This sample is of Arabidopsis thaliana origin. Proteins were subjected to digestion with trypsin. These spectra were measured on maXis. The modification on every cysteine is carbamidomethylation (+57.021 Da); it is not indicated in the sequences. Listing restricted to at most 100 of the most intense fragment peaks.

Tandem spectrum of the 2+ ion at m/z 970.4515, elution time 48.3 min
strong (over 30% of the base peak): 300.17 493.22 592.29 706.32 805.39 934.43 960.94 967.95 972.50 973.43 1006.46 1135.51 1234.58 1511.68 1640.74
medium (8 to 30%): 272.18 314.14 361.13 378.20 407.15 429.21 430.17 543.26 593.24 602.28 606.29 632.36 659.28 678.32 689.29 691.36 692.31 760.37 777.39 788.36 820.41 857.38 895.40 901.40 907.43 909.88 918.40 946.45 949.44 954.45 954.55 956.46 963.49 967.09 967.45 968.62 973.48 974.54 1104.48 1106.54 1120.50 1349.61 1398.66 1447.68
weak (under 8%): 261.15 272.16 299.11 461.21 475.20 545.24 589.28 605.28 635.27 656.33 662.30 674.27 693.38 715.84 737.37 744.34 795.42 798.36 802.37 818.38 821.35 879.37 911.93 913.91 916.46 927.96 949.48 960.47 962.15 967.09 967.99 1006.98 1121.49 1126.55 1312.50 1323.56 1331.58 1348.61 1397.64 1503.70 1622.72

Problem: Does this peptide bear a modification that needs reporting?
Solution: Yes, it is modified: deamidation on N13.

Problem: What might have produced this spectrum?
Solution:
1. IWENYVEGEEVVN(deam)GSSK [very high, 99%]

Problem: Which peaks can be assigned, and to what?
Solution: y4 = 378.20 | y5 = 493.22 | y6 = 592.29 | y7 = 691.36 | y8 = 820.41 | y9 = 949.44 | y10 = 1006.46 | y11 = 1135.51 | y12 = 1234.58 | y13 = 1397.64 | y14 = 1511.68 | y15 = 1640.74 | y16^2 = 913.91 | b2 = 300.17 | b3 = 429.21 | b4 = 543.26 | b5 = 706.32 | b6 = 805.39 | b7 = 934.43 | b9 = 1120.50 | b11 = 1348.61 | b12 = 1447.68 | y15-18 = 1622.72 | b5-17 = 689.29 | b6-17 = 788.36 | b8-18 = 973.43 | b11-17 = 1331.58 | a2 = 272.18 | a5 = 678.32 | a6 = 777.39 | int WEN = 430.17 | int WENY = 593.24